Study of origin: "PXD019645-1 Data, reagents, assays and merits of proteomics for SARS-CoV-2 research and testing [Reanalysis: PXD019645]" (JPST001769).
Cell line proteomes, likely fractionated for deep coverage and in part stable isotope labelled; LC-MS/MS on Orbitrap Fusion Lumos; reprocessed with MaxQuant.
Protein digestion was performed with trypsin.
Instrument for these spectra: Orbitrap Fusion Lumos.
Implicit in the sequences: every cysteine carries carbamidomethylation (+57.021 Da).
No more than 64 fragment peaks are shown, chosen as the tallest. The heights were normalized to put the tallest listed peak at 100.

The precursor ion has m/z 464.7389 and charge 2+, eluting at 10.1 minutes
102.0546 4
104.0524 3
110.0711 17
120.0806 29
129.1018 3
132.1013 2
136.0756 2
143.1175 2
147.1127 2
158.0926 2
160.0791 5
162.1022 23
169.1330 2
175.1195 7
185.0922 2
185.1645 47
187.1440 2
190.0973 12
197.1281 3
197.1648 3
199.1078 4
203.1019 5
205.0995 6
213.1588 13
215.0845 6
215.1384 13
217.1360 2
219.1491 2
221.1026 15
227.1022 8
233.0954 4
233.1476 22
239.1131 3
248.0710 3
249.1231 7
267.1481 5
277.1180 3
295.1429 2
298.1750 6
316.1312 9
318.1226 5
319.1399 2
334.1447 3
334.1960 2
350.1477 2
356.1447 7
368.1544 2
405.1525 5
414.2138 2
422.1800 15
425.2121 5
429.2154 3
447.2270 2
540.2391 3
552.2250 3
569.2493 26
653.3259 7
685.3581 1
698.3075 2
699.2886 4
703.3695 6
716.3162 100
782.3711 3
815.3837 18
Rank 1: LVFFSCR
Chance of being right: 0.80
Next best: IVFFSCR (0.20)
Leucine and isoleucine cannot be told apart here.
Annotated peaks for the first candidate: 120.0806 [imm. F], 158.0926 [y1-NH3], 175.1195 [y1], 185.1645 [a2], 213.1588 [b2], 248.0710 [internal SC], 267.1481 [internal FF-CO], 295.1429 [internal FF], 318.1226 [y2-NH3], 350.1477 [y5-NH3^2+], 405.1525 [y3-NH3], 422.1800 [y3], 552.2250 [y4-NH3], 569.2493 [y4], 698.3075 [y5-H2O], 699.2886 [y5-NH3], 716.3162 [y5], 815.3837 [y6]